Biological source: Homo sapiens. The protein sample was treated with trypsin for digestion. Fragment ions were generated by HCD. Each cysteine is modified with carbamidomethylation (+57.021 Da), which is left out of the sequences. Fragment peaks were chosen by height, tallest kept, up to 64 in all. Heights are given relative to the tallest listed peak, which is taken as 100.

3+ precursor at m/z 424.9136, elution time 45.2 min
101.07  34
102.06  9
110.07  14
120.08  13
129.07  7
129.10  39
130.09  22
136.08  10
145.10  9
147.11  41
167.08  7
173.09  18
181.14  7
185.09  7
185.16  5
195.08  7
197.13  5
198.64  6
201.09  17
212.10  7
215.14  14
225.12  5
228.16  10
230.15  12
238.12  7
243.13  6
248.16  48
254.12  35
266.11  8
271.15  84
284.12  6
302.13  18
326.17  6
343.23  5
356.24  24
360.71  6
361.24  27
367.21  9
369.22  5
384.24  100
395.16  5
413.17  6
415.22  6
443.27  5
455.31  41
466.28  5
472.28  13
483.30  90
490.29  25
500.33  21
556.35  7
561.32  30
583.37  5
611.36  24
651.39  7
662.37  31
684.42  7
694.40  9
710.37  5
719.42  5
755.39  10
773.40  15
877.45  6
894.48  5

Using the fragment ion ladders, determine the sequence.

Taking the precursor at m/z 424.9136 with its charge of 3+, we get a neutral mass of 1271.719 Da.

y-ion ladder, read starting at the C-terminus, from H2O plus a proton (19.018):
y1 147.11: +128.09 = K
y2 248.16: +101.05 = T
y3 361.24: +113.08 = L/I
y4 490.29: +129.05 = E
y5 561.32: +71.03 = A
y6 662.37: +101.05 = T
Mass difference, last y ion to MH+: 610.36 = an unresolved gap

Starting from a proton (1.007), the b series reads from the N-terminus:
b2 271.15: +270.14 = a mass that would fit N + R
b3 384.24: +113.09 = L/I
b4 483.30: +99.06 = V
b5 611.36: +128.06 = Q

Together the steps give (270.14 Da)LVQTAELTK, with each open stretch written as its mass. L stands for leucine or isoleucine, which have the same mass.

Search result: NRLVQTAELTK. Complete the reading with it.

The gap of 270.14 is NR, calculated 270.144.
Whole peptide: calculated 1271.720 Da, measured 1271.719.

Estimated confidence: 0.99
Assignments:
101.07 immonium Q
102.06 immonium E
129.10 y1-H2O
130.09 y1-NH3
145.10 int. TA-CO
147.11 y1
173.09 int. TA
197.13 int. LT-H2O
201.09 int. AE
215.14 int. LT
225.12 int. EL-H2O
230.15 y2-H2O
243.13 int. EL
248.16 y2
254.12 b2-NH3
271.15 b2
284.12 int. TAE-H2O
302.13 int. TAE
343.23 y3-H2O
356.24 a3
361.24 y3
367.21 b3-NH3
384.24 b3
415.22 int. TAEL
455.31 a4
466.28 b4-NH3
472.28 y4-H2O
483.30 b4
490.29 y4
561.32 y5
583.37 a5
611.36 b5
662.37 y6
694.40 b6-H2O
773.40 y7-NH3
894.48 b8-H2O